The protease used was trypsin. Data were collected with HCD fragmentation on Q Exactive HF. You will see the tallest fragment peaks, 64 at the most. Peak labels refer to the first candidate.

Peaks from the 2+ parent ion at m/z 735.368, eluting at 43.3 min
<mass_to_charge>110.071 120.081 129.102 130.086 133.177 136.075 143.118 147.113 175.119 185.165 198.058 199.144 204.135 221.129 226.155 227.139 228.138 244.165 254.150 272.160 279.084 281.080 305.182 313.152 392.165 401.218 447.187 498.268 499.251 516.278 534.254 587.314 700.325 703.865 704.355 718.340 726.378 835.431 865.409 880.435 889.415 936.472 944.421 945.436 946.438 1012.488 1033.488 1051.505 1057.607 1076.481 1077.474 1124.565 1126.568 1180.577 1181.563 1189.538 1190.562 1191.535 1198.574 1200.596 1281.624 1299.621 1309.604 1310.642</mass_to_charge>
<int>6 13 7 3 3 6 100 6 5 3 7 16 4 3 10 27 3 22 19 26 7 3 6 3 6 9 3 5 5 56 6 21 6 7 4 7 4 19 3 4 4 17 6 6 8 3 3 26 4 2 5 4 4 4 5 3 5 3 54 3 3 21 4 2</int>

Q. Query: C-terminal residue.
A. Lysine (K)

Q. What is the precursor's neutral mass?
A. 1468.721 Da, found by subtracting 1.00728 from the m/z and multiplying the difference by 2.

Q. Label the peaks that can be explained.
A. 147.113 = y1 +K | 204.135 = y2 +G | 305.182 = y3 +T | 516.278 = y5 +PN | 587.314 = y6 +A | 835.431 = y8 +TF | 936.472 = y9 +T | 1198.574 = y11 +FD | 1299.621 = y12 +T | 272.160 = b2 +(+57.02)-LT | 534.254 = b4 +FD | 1051.505 = b9 | 129.102 = y1-H2O | 130.086 = y1-NH3 | 498.268 = y5-H2O | 499.251 = y5-NH3 | 254.150 = b2-H2O | 401.218 = b3-H2O | 718.340 = b6-H2O | 865.409 = b7-H2O | 143.118 = a1 | 244.165 = a2 | 313.152 = internal-PNT | 120.081 = imm. F

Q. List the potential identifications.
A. (+57.02)-LTFDTTFAPNTGK (very likely, 85%); else anything else (long shot, 15%)

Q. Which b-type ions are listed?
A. b2, b4 and b9.

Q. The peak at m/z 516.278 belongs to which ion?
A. The peak at m/z 516.278 comes from y5, that is, the last 5 residues (PNTGK), charge 1+.

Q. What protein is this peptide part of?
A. Non-selective voltage-gated ion channel VDAC2 (F2P81_020298, A0A6A4S3F7), residues 664 to 676 (not unique: other genes encoding it, 2).

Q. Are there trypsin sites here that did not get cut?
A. None were missed.